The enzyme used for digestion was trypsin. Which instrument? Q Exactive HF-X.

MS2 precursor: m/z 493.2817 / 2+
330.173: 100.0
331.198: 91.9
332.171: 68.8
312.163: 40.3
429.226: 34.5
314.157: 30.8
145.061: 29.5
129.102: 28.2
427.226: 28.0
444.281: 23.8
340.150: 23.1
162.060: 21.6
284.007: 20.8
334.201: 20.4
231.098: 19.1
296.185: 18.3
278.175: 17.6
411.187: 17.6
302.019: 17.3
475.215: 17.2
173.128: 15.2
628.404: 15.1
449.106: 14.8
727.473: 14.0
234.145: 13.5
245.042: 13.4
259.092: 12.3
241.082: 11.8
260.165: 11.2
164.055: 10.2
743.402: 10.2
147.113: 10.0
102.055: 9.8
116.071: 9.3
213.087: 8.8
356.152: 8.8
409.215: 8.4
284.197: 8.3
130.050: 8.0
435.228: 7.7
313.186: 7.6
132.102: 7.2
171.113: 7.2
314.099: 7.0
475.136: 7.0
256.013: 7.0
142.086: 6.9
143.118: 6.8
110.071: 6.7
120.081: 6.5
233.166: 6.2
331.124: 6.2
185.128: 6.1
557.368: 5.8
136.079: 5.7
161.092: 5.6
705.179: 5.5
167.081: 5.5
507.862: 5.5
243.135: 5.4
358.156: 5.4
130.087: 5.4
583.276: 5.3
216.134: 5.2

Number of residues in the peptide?
Residue count: 9.

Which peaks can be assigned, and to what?
147.113 = y1 +K, 234.145 = y2 +S, 331.198 = y3 +P, 444.281 = y4 +I, 557.368 = y5 +I, 628.404 = y6 +A, 727.473 = y7 +V, 259.092 = b2 +EE, 129.102 = y1-H2O, 130.087 = y1-NH3, 216.134 = y2-H2O, 313.186 = y3-H2O, 241.082 = b2-H2O, 340.150 = b3-H2O, 411.187 = b4-H2O, 102.055 = a1, 231.098 = a2, 284.197 = internal VAI

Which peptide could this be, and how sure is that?
1. EEVAIIPSK 99%

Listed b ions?
b2.

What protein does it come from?
Small ribosomal subunit protein eS17z (RPS17A, P49205), residues 36 to 44 (not unique: other genes encoding it, 3).

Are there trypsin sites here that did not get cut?
The peptide contains none.

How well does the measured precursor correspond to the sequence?
Calculation gives m/z 493.2819, hence an error of -0.3 ppm.